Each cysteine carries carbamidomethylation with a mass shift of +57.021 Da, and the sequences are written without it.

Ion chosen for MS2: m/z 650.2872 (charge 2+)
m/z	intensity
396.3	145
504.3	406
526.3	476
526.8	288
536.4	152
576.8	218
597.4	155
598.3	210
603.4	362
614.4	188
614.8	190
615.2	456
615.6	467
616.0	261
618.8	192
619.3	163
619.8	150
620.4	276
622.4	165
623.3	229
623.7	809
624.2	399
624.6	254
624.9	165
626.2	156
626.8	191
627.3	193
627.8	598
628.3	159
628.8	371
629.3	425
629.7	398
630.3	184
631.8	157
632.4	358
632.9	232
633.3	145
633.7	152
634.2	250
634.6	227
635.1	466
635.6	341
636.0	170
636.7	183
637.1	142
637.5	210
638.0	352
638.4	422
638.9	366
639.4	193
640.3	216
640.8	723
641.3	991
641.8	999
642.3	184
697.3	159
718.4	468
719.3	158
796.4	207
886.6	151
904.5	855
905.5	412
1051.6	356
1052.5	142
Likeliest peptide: FTM(+15.99)WDVGGQDK (99%)
Calculated monoisotopic mass: 1298.5601 Da | Precursor error: -0.2 ppm | Bond coverage: 6 of 10 | Observed mass: 1298.560 Da | Order not fixed by the main ion series: G7-K11
Fragment assignments: 396.3 (b3), 504.3 (y5), 526.3 (y9++), 576.8 (y10++), 603.4 (y6), 641.3 (precursor-H2O++), 697.3 (b5), 718.4 (y7), 719.3 (y7 iso1), 796.4 (b6), 904.5 (y8), 905.5 (y8 iso1), 1051.6 (y9), 1052.5 (y9 iso1)

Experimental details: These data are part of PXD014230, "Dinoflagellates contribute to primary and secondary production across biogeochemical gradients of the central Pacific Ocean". Metaproteomic study of protist (especially dinoflagellate) metabolism along a meridional transect of the central Pacific Ocean spanning oligotrophic to equatorial upwelling waters. Particulate biomass was collected by large-volume in situ pumps at several stations and depths from 20 to 1,900 m. Experimental condition: organism: marine plankton community; material: particulate biomass on filter; setting: 500 m depth; station: 5. Digestion of the proteins employed trypsin. The spectra were recorded on Orbitrap Fusion. MS2 resolution: low (0.5 m/z tolerance).